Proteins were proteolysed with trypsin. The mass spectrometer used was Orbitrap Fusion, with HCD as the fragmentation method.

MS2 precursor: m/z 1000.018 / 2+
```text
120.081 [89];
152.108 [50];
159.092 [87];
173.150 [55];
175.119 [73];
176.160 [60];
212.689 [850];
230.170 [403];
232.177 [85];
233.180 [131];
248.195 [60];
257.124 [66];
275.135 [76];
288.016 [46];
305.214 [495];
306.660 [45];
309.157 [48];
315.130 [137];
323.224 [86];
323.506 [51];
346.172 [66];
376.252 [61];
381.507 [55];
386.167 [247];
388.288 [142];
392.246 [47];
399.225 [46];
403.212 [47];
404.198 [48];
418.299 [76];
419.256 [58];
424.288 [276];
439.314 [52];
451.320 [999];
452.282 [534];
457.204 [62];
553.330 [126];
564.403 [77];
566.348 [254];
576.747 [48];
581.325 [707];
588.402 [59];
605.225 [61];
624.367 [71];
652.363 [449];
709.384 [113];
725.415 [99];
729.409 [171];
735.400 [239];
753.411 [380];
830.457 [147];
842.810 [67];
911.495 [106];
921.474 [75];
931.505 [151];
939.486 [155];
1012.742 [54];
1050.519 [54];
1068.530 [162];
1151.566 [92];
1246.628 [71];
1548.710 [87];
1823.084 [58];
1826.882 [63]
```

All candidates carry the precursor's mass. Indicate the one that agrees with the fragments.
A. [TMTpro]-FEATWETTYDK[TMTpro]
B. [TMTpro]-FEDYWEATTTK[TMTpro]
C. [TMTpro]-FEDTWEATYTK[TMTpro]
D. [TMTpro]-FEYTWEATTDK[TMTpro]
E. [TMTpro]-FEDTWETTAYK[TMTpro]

[TMTpro]-FEATWETTYDK[TMTpro], labeled A. How many b and y ions match? 13 for A, 4 for B, 4 for C, 5 for D and 4 for E.

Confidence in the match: high
Identified fragments:
* 451.32 = y1 +K[TMTpro]
* 566.35 = y2 +D
* 729.41 = y3 +Y
* 830.46 = y4 +T
* 931.51 = y5 +T
* 1246.63 = y7 +WE
* 452.28 = b1 +[TMTpro]-F
* 581.33 = b2 +E
* 652.36 = b3 +A
* 753.41 = b4 +T
* 939.49 = b5 +W
* 1068.53 = b6 +E
* 1548.71 = b10
* 735.40 = b4-H2O
* 921.47 = b5-H2O
* 1050.52 = b6-H2O
* 1151.57 = b7-H2O
* 424.29 = a1
* 553.33 = a2
* 624.37 = a3
* 725.42 = a4
* 911.50 = a5
* 120.08 = immonium F
* 159.09 = immonium W
* 305.21 = tag ion